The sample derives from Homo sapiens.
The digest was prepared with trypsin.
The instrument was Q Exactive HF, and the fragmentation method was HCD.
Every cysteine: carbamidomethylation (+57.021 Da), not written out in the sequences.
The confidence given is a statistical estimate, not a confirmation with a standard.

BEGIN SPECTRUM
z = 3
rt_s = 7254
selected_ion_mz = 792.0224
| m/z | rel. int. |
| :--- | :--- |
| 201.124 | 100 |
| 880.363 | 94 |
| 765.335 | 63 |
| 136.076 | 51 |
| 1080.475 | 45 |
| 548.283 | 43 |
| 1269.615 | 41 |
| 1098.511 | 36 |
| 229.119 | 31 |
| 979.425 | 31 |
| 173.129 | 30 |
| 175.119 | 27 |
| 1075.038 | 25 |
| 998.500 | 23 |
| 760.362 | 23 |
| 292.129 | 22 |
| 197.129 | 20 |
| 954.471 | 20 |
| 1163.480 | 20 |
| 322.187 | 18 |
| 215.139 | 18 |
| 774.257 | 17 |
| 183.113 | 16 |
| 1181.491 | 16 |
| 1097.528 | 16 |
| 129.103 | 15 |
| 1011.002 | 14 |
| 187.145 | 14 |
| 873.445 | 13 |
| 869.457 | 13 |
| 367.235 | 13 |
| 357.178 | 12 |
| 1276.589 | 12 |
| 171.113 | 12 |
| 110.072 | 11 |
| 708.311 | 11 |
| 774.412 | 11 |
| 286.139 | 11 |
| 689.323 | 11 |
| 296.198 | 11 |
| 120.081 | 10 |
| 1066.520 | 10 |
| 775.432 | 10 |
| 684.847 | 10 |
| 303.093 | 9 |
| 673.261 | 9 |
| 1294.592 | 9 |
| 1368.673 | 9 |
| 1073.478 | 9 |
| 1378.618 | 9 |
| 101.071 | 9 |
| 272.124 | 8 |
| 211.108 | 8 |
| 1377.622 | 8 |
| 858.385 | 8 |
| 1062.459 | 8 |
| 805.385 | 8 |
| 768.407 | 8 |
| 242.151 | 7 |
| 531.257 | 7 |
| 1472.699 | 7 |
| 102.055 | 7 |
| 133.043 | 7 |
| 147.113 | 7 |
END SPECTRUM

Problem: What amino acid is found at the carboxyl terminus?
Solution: Arginine, symbol R.

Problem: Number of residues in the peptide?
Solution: It has 19 residues.

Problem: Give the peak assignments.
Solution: 175.119 y1+; 322.187 y2+; 548.283 y4+; 708.311 y5+; 765.335 y6+; 880.363 y7+; 979.425 y8+; 1080.475 y9+; 1073.478 y17++; 229.119 b2+; 1181.491 b9+; 1294.592 b10+; 531.257 y4-NH3+; 1062.459 y9-H2O+; 211.108 b2-H2O+; 1163.480 b9-H2O+; 1377.622 b11-H2O+; 102.055 a1+; 201.124 a2+; 187.145 int(TI-CO); 197.129 int(TI-H2O); 215.139 int(TI); 272.124 int(VN(deam)G); 292.129 int(YQ); 101.071 imm Q; 110.072 imm H; 120.081 imm F; 133.043 imm C(cam); 136.076 imm Y; 1378.618 b11-H2O+ iso1

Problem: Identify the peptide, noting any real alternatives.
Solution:
#1 EVYQYMHETITVN(deam)GCPEFR (confidence 0.99)

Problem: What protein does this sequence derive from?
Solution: Protein lin-7 homolog A (LIN7A, O14910), residues 67 to 85.